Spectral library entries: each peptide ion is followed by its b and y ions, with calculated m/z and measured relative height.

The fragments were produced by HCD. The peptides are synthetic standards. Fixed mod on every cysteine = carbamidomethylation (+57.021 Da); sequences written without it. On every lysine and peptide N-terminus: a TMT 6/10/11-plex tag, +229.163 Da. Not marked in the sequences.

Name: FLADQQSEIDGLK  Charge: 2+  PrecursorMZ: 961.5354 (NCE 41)
peak 376.276 / 58 <y1>; peak 377.239 / 100 <b1>;
peak 489.360 / 10 <y2>; peak 490.323 / 55 <b2>;
peak 546.381 / 95 <y3>; peak 561.360 / 28 <b3>;
peak 661.408 / 21 <y4>; peak 676.387 / 93 <b4>;
peak 774.492 / 10 <y5>; peak 804.445 / 19 <b5>;
peak 903.535 / 5 <y6>; peak 932.504 / 13 <b6>;
peak 990.567 / 9 <y7>; peak 1019.536 / 7 <b7>;
peak 1118.625 / 2 <y8>; peak 1148.578 / 10 <b8>;
peak 1246.684 / 3 <y9>; peak 1261.663 / 2 <b9>;
peak 1361.711 / 2 <y10>; peak 1376.690 / 5 <b10>;
peak 1432.748 / 2 <y11>; peak 1433.711 / 2 <b11>

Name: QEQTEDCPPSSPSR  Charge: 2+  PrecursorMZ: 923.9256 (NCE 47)
peak 175.119 / 54 <y1>; peak 262.151 / 5 <y2>;
peak 358.229 / 100 <b1>; peak 359.204 / 37 <y3>;
peak 446.236 / 20 <y4>; peak 487.271 / 63 <b2>;
peak 533.268 / 8 <y5>; peak 615.330 / 46 <b3>;
peak 630.321 / 14 <y6>; peak 716.378 / 19 <b4>;
peak 727.373 / 51 <y7>; peak 845.420 / 19 <b5>;
peak 887.404 / 82 <y8>; peak 960.447 / 44 <b6>;
peak 1002.431 / 9 <y9>; peak 1120.478 / 6 <b7>

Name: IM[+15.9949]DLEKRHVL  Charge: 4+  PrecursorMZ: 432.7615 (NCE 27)
peak 132.102 / 8 <y1>; peak 231.170 / 7 <y2>;
peak 294.534 / 2 <y5 3+>; peak 337.548 / 2 <y6 3+>;
peak 343.254 / 24 <b1>; peak 368.229 / 4 <y3>;
peak 375.243 / 34 <y7 3+>; peak 441.298 / 13 <y5 2+>;
peak 454.272 / 13 <b7 3+>; peak 490.290 / 6 <b2>;
peak 499.959 / 100 <b8 3+>; peak 505.819 / 60 <y6 2+>;
peak 532.981 / 37 <b9 3+>; peak 562.361 / 14 <y7 2+>;
peak 605.317 / 33 <b3>; peak 619.875 / 24 <y8 2+>;
peak 680.905 / 3 <b7 2+>; peak 847.443 / 1 <b5>

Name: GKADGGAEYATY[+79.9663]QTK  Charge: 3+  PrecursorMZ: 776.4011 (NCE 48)
peak 287.192 / 10 <b1>; peak 322.728 / 5 <b2 2+>;
peak 358.247 / 4 <b3 2+>; peak 376.276 / 67 <y1>;
peak 415.760 / 100 <b4 2+>; peak 444.271 / 12 <b5 2+>;
peak 472.782 / 42 <b6 2+>; peak 477.323 / 53 <y2>;
peak 508.300 / 39 <b7 2+>; peak 572.822 / 68 <b8 2+>;
peak 605.382 / 17 <y3>; peak 644.450 / 10 <b2>;
peak 654.353 / 14 <b9 2+>; peak 689.872 / 5 <b10 2+>;
peak 830.514 / 20 <b4>; peak 848.412 / 5 <y4>;
peak 887.535 / 3 <b5>; peak 944.557 / 8 <b6>;
peak 949.459 / 3 <y5>; peak 1015.594 / 6 <b7>;
peak 1020.496 / 2 <y6>; peak 1144.636 / 8 <b8>;
peak 1307.700 / 1 <b9>

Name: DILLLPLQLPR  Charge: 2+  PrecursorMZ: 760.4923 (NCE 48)
peak 175.119 / 15 <y1>; peak 272.172 / 27 <y2>;
peak 345.197 / 100 <b1>; peak 385.256 / 7 <y3>;
peak 458.281 / 51 <b2>; peak 513.314 / 4 <y4>;
peak 571.365 / 68 <b3>; peak 626.398 / 2 <y5>;
peak 684.449 / 51 <b4>; peak 723.451 / 13 <y6>;
peak 797.533 / 22 <b5>; peak 836.535 / 4 <y7>;
peak 949.619 / 4 <y8>; peak 1062.703 / 3 <y9>;
peak 1175.787 / 6 <y10>

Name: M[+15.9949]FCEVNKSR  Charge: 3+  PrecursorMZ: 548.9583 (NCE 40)
peak 175.119 / 100 <y1>; peak 262.151 / 11 <y2>;
peak 310.208 / 6 <y3 2+>; peak 367.230 / 5 <y4 2+>;
peak 377.206 / 14 <b1>; peak 416.764 / 78 <y5 2+>;
peak 481.285 / 12 <y6 2+>; peak 524.274 / 11 <b2>;
peak 561.300 / 20 <y7 2+>; peak 619.409 / 3 <y3>;
peak 634.835 / 58 <y8 2+>; peak 733.452 / 11 <y4>;
peak 735.878 / 5 <b8 2+>; peak 813.347 / 8 <b4>;
peak 832.520 / 8 <y5>; peak 961.563 / 9 <y6>;
peak 1121.594 / 9 <y7>

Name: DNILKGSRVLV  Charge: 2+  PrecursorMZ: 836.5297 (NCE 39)
peak 118.086 / 3 <y1>; peak 231.170 / 23 <y2>;
peak 345.197 / 100 <b1>; peak 459.240 / 67 <b2>;
peak 486.340 / 9 <y4>; peak 521.837 / 9 <b5 2+>;
peak 550.347 / 5 <b6 2+>; peak 550.871 / 4 <y8 2+>;
peak 572.324 / 47 <b3>; peak 573.372 / 51 <y5>;
peak 593.863 / 11 <b7 2+>; peak 607.413 / 5 <y9 2+>;
peak 630.393 / 13 <y6>; peak 664.435 / 19 <y10 2+>;
peak 671.914 / 22 <b8 2+>; peak 685.408 / 29 <b4>;
peak 721.448 / 18 <b9 2+>; peak 777.990 / 7 <b10 2+>;
peak 987.651 / 6 <y7>; peak 1100.735 / 9 <y8>;
peak 1213.819 / 9 <y9>; peak 1327.862 / 11 <y10>

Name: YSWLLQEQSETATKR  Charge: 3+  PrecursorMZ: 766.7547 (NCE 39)
peak 175.119 / 48 <y1>; peak 266.692 / 4 <y2 2+>;
peak 317.216 / 3 <y3 2+>; peak 352.734 / 7 <y4 2+>;
peak 393.234 / 55 <b1>; peak 403.258 / 35 <y5 2+>;
peak 467.780 / 5 <y6 2+>; peak 480.266 / 60 <b2>;
peak 511.296 / 9 <y7 2+>; peak 532.377 / 4 <y2>;
peak 575.325 / 25 <y8 2+>; peak 633.424 / 5 <y3>;
peak 639.846 / 8 <y9 2+>; peak 666.345 / 84 <b3>;
peak 703.875 / 12 <y10 2+>; peak 704.462 / 7 <y4>;
peak 760.418 / 19 <y11 2+>; peak 779.429 / 100 <b4>;
peak 805.509 / 15 <y5>; peak 816.960 / 11 <y12 2+>;
peak 892.513 / 37 <b5>; peak 909.999 / 6 <y13 2+>;
peak 934.552 / 8 <y6>; peak 953.515 / 11 <y14 2+>;
peak 1020.572 / 15 <b6>; peak 1021.584 / 23 <y7>;
peak 1062.573 / 10 <b14 2+>; peak 1149.642 / 19 <y8>;
peak 1277.673 / 2 <b8>; peak 1278.685 / 14 <y9>;
peak 1364.705 / 2 <b9>; peak 1406.744 / 8 <y10>;
peak 1493.747 / 1 <b10>; peak 1519.828 / 6 <y11>

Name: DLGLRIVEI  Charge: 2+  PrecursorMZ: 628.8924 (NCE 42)
peak 132.102 / 6 <y1>; peak 261.145 / 3 <y2>;
peak 345.197 / 57 <b1>; peak 360.213 / 1 <y3>;
peak 392.748 / 67 <b5 2+>; peak 449.290 / 13 <b6 2+>;
peak 458.281 / 21 <b2>; peak 498.824 / 15 <b7 2+>;
peak 515.303 / 69 <b3>; peak 563.345 / 22 <b8 2+>;
peak 628.387 / 41 <b4>; peak 629.398 / 100 <y5>;
peak 742.482 / 13 <y6>; peak 784.488 / 2 <b5>;
peak 799.504 / 40 <y7>; peak 912.588 / 60 <y8>

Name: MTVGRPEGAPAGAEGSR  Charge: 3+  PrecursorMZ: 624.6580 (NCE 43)
peak 175.119 / 69 <y1>; peak 262.151 / 7 <y2>;
peak 319.172 / 94 <y3>; peak 361.211 / 44 <b1>;
peak 372.685 / 18 <y8 2+>; peak 387.728 / 29 <b5 2+>;
peak 436.255 / 2 <b6 2+>; peak 448.215 / 11 <y4>;
peak 462.258 / 57 <b2>; peak 500.776 / 17 <b7 2+>;
peak 519.252 / 8 <y5>; peak 529.287 / 14 <b8 2+>;
peak 549.762 / 5 <y12 2+>; peak 561.327 / 44 <b3>;
peak 564.805 / 35 <b9 2+>; peak 576.274 / 41 <y6>;
peak 613.332 / 8 <b10 2+>; peak 618.348 / 32 <b4>;
peak 627.813 / 2 <y13 2+>; peak 647.311 / 38 <y7>;
peak 648.850 / 19 <b11 2+>; peak 656.324 / 7 <y14 2+>;
peak 677.361 / 63 <b12 2+>; peak 705.858 / 7 <y15 2+>;
peak 712.880 / 27 <b13 2+>; peak 744.363 / 100 <y8>;
peak 756.382 / 19 <y16 2+>; peak 774.449 / 3 <b5>;
peak 777.401 / 22 <b14 2+>; peak 805.912 / 8 <b15 2+>;
peak 815.401 / 18 <y9>; peak 849.428 / 10 <b16 2+>;
peak 872.422 / 60 <y10>; peak 1001.465 / 12 <y11>;
peak 1098.517 / 67 <y12>; peak 1128.603 / 3 <b9>

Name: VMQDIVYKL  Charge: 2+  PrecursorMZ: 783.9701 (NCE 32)
peak 329.239 / 80 <b1>; peak 460.279 / 40 <b2>;
peak 489.360 / 40 <y2>; peak 588.338 / 20 <b3>;
peak 652.423 / 60 <y3>; peak 703.365 / 100 <b4>;
peak 718.423 / 100 <b8 2+>; peak 751.492 / 40 <y4>;
peak 816.449 / 40 <b5>; peak 864.576 / 60 <y5>;
peak 915.517 / 40 <b6>; peak 979.603 / 20 <y6>;
peak 1107.661 / 20 <y7>; peak 1238.702 / 60 <y8>